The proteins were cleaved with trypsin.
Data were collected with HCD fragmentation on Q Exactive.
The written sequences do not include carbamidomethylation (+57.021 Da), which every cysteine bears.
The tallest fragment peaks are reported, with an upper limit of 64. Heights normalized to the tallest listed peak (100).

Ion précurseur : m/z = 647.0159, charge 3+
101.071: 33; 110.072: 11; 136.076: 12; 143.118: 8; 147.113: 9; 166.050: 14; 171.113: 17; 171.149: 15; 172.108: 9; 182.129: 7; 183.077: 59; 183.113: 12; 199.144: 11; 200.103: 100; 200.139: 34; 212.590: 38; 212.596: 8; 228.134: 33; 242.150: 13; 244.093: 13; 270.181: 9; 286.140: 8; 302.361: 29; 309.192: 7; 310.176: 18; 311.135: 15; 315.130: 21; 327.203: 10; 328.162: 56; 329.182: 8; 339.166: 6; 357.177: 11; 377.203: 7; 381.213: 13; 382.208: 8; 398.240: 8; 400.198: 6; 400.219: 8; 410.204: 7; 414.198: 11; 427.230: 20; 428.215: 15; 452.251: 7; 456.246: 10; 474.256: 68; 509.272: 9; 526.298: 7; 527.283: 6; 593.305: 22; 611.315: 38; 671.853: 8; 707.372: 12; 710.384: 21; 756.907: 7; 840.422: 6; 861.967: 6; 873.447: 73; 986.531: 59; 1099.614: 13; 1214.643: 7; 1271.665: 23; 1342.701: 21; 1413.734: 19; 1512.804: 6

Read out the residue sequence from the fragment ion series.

In neutral form, the 3+ precursor at m/z 647.0159 has a mass of 1938.026 Da.

y ions: C-terminus first, starting mass water plus a proton (19.018):
y1 147.113: +128.095 = K
y3 377.203: +230.090 = a gap consistent with E + T, or M + V
y4 474.256: +97.053 = P
y5 611.315: +137.059 = H
y6 710.384: +99.069 = V
y7 873.447: +163.063 = Y
y8 986.531: +113.084 = L/I
y9 1099.614: +113.083 = L/I
y10 1214.643: +115.029 = D
y11 1271.665: +57.022 = G
y12 1342.701: +71.036 = A
y13 1413.734: +71.033 = A
y14 1512.804: +99.070 = V
The last y ion falls 426.23 short of MH+, which corresponds to a gap (residues unknown)

b ladder (N-terminus first), start = proton (1.007):
b2 200.103: +199.096 = a gap consistent with A + Q
b3 328.162: +128.059 = Q
b4 427.230: +99.068 = V
b5 526.298: +99.068 = V
b? 840.422: +314.124 = a gap consistent with Q + W

What the steps support is <gap 199.096>QVVAAGDLLYVHP<gap 230.090>K; they leave the rest open. L is written for L/I.

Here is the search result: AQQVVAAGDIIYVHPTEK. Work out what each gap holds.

199.096: AQ, 199.096 by calculation
230.090: TE, 230.090 by calculation
The peptide's calculated mass is 1938.021 Da.

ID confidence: almost certain, 99%
Identified fragments:
Imm-Q 101.071
Imm-H 110.072
Imm-Y 136.076
internal VA-CO 143.118
y1 147.113
internal VA 171.113
internal VV-CO 171.149
a2 172.108
b2-NH3 183.077
internal VV 199.144
b2 200.103
internal QV-CO 200.139
internal QV 228.134
internal VAA 242.150
internal AGD 244.093
internal VVA 270.181
internal GDI 286.140
b3-NH3 311.135
internal AAGD 315.130
internal QVV 327.203
b3 328.162
internal AGDI 357.177
y3 377.203
internal QVVA 398.240
internal YVH 400.198
b4-NH3 410.204
b4 427.230
y4-H2O 456.246
y4 474.256
b5-NH3 509.272
b5 526.298
y5-H2O 593.305
y5 611.315
y12(2+) 671.853
y13(2+) 707.372
y6 710.384
y14(2+) 756.907
b9 840.422
y7 873.447
y8 986.531
y9 1099.614
y10 1214.643
y11 1271.665
y12 1342.701
y13 1413.734
y14 1512.804